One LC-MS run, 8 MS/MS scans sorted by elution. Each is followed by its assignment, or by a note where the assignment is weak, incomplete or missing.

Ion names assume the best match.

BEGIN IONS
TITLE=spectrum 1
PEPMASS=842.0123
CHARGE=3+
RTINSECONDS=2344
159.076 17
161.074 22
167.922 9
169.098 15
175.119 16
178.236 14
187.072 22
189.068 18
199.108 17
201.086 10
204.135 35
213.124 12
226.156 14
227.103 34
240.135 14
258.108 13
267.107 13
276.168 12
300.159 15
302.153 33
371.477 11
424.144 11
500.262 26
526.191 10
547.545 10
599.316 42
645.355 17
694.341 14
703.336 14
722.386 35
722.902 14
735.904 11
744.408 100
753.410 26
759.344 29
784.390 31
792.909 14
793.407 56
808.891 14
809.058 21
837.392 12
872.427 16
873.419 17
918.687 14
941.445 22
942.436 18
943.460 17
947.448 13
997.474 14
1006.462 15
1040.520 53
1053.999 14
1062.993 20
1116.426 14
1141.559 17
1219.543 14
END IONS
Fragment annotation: 175.119: y1; 276.168: y2; 599.316: y5; 300.159: y5(2+); 759.344: y6; 872.427: y7; 943.460: y8; 1040.520: y9; 1141.559: y10; 997.474: y18(2+); 1116.426: b20-17(2+)
Potential peptides:
* S(ph)S(ph)PVN(deam)NHSSPSQTPALC(cam)PPETR (confidence 20%)
* S(ph)S(ph)PVNN(deam)HSSPSQTPALC(cam)PPETR (confidence 20%)
* SS(ph)PVNNHSS(ph)PSQTPALC(cam)PPETR as its M+1 isotope (confidence 20%)
* S(ph)SPVNNHSS(ph)PSQTPALC(cam)PPETR as its M+1 isotope (confidence 5%)
Precursor neutral mass: 2523.015 Da

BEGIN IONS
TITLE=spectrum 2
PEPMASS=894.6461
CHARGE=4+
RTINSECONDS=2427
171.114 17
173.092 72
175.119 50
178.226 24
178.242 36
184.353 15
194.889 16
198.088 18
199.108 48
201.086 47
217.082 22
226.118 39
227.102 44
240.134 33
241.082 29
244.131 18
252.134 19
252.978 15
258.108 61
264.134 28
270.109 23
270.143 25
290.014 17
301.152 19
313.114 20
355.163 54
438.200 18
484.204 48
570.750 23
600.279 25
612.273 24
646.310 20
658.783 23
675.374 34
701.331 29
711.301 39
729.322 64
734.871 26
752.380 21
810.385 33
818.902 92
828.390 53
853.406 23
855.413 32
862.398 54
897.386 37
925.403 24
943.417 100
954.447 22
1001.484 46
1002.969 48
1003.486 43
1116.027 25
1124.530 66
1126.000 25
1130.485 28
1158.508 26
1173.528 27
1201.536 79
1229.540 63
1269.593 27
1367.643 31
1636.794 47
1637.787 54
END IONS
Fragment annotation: 175.119: y1; 675.374: y6; 1173.528: y20(2+); 258.108: b2; 600.279: b5; 729.322: b6; 828.390: b7; 943.417: b8; 1158.508: b10; 1229.540: b11; 1367.643: y12-98; 734.871: y13-98(2+); 1636.794: y15-98; 818.902: y15-98(2+); 1124.530: y20-98(2+); 241.082: b2-17; 711.301: b6-18; 810.385: b7-18; 925.403: b8-18; 570.750: b10-18(2+); 355.163: internal-PEQ; 484.204: internal-PEQE; 1637.787: y15-98+i
Potential peptides:
* EQRGEEVDQSAPEQEQPATVS(ph)HEEEQASTIR as its M+1 isotope (confidence 55%)
* EQRGEEVDQSAPEQEQPAT(ph)VSHEEEQASTIR as its M+1 isotope (confidence 30%)
Localization is not certain.
Organism: Mus musculus; Precursor neutral mass: 3574.555 Da (M+1 peak)

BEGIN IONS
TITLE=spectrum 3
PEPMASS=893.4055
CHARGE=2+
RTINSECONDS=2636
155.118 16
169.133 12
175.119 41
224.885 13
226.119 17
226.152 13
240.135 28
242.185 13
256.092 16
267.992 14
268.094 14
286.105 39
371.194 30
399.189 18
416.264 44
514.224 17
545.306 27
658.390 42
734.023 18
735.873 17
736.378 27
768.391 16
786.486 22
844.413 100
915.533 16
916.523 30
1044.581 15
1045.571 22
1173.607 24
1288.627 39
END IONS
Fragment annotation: 175.119: y1; 416.264: y3; 545.306: y4; 658.390: y5; 786.486: y6; 915.533: y7; 1044.581: y8; 1173.607: y9; 1288.627: y10; 735.873: y12-98(2+); 286.105: b3-98; 399.189: b4-98; 514.224: b5-98; 242.185: internal-KL; 371.194: internal-ELQ; 736.378: y12-98(2+)+i
Potential peptides:
* SES(ph)LDEEEKLELQR as its M+1 isotope (confidence 95%)
* S(ph)ESLDEEEKLELQR as its M+1 isotope (confidence 5%)
Localization is not certain.
Intensity explained: 57%; Bond coverage: 9 of 13; Organism: Mus musculus; Precursor neutral mass: 1784.796 Da (M+1 peak); Order not fixed by the main ion series: S1-L4, L12-Q13

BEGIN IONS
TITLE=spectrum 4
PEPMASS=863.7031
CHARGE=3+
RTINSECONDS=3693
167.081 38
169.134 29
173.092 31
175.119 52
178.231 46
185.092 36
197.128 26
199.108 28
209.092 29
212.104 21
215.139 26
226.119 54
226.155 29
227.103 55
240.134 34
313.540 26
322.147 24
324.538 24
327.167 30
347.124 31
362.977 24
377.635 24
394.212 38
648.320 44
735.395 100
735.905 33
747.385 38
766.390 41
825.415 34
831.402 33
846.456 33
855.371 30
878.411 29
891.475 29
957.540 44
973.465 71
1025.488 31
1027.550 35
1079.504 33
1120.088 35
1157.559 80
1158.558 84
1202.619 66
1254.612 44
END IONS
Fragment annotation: 175.119: y1; 648.320: y5; 747.385: y6; 973.465: y8; 1157.559: y10; 1254.612: y11; 1158.558: y10+i
Potential peptides:
* EC(cam)SLS(ph)PKSTS(ph)PPPSPEVWAESR as its M+1 isotope (confidence 35%)
* EC(cam)S(ph)LS(ph)PKSTSPPPSPEVWAESR as its M+1 isotope (confidence 15%)
* EC(cam)S(ph)LSPKSTS(ph)PPPSPEVWAESR as its M+1 isotope (confidence 10%)
* EC(cam)SLS(ph)PKS(ph)TSPPPSPEVWAESR as its M+1 isotope (confidence 5%)
Localization is not certain.
Precursor neutral mass: 2588.087 Da (M+1 peak)

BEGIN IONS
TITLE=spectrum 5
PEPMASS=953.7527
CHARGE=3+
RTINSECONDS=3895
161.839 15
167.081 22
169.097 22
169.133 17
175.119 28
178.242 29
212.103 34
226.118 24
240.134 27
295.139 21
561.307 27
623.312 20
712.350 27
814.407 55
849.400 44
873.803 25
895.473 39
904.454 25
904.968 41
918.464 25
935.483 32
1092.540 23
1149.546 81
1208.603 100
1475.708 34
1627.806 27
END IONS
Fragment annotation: 175.119: y1; 712.350: y6; 849.400: y7; 1092.540: y10; 1149.546: y11; 1627.806: y17; 814.407: y17(2+); 623.312: y12-17(2+); 212.103: internal-GPG
Potential peptides:
* LPNTYPNS(ph)PS(ph)PGPGGLGGSVHYATMAR as its M+1 isotope (confidence 25%)
* LPNT(ph)YPNS(ph)PSPGPGGLGGSVHYATMAR as its M+1 isotope (confidence 15%)
* LPNT(ph)YPNSPS(ph)PGPGGLGGSVHYATMAR as its M+1 isotope (confidence 10%)
* LPNTY(ph)PNS(ph)PSPGPGGLGGSVHYATMAR as its M+1 isotope (confidence 5%)
Localization is not certain.
Precursor neutral mass: 2858.236 Da (M+1 peak)

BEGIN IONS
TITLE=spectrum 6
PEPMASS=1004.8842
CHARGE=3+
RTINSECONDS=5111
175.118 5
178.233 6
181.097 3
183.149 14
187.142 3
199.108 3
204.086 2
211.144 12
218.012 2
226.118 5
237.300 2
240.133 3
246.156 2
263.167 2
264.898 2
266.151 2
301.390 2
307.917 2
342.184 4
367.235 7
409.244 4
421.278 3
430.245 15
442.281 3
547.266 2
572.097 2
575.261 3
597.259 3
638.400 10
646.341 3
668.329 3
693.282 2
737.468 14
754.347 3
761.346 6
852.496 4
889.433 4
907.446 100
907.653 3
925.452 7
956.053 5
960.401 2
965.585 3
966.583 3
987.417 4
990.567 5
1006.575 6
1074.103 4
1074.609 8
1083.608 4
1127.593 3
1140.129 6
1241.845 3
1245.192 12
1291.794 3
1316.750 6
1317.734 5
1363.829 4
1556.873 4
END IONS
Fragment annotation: 175.118: y1; 246.156: y2; 442.281: y4; 638.400: y6; 737.468: y7; 852.496: y8; 965.585: y9; 1291.794: y12; 1556.873: y15; 1074.103: y21-98(2+); 199.108: b2-17; 409.244: b4-17; 966.583: y9+i; 1074.609: y21-98(2+)+i
Potential peptides:
* SKPIPIMPAS(ph)PQKGHAVNLLDVPVPVAR as its M+1 isotope (confidence 70%)
* S(ph)KPIPIMPASPQ(deam)KGHAVNLLDVPVPVAR (confidence 10%)
* S(ph)KPIPIMPASPQKGHAVNLLDVPVPVAR as its M+1 isotope (confidence 5%)
Organism: Mus musculus; Precursor neutral mass: 3011.631 Da (M+1 peak)

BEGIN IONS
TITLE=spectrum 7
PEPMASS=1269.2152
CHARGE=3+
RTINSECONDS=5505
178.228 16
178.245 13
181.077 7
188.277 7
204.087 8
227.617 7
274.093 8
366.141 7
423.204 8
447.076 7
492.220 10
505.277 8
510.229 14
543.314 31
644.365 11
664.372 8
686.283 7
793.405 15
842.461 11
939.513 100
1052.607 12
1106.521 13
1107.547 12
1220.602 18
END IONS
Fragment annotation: none made
Potential peptides: no peptide assigned
Precursor neutral mass: 3804.624 Da

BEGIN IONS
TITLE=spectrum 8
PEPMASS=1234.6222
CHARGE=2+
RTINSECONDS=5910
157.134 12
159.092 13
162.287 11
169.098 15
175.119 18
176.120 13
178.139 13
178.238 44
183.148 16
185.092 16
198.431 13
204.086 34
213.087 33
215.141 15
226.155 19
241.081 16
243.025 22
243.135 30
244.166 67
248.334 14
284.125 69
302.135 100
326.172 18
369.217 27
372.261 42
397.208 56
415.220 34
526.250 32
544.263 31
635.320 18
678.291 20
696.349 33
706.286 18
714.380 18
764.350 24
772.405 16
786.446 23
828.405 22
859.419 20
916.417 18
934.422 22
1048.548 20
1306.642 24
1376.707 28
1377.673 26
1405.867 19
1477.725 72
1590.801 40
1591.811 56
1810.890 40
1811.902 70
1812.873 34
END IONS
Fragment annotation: 244.166: y2; 372.261: y3; 786.446: y6; 1048.548: y8; 1376.707: y11; 1477.725: y12; 1590.801: y13; 1810.890: y15; 302.135: b3; 415.220: b4; 544.263: b5; 714.380: b7; 226.155: y2-18; 213.087: b2-18; 284.125: b3-18; 397.208: b4-18; 526.250: b5-18; 696.349: b7-18; 859.419: b8-18; 215.141: internal-LT; 243.135: internal-IE; 159.092: Imm-W; 1591.811: y13+i; 1811.902: y15+i
Potential peptides:
* ETAIELGYLTAEQFDEWVKPK as its M+1 isotope (confidence 60%)
* ETAIELGYLTAEQ(deam)FDEWVKPK (confidence 25%)
The extra dalton could be deamidation or an isotope peak.
Precursor neutral mass: 2467.230 Da (M+1 peak)

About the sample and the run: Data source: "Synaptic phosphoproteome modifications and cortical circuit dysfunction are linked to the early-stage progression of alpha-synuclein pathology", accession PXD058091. Origin (species): Mus musculus. Sample conditions: strain: C57; material: sensorimotor cortex homogenate; treatment: monomeric alpha-synuclein (control); time: 3 months post-injection; extract: phosphopeptide enrichment (PolyMAC). Cleaved with trypsin. Instrument: Orbitrap Fusion Lumos (fragmentation by HCD).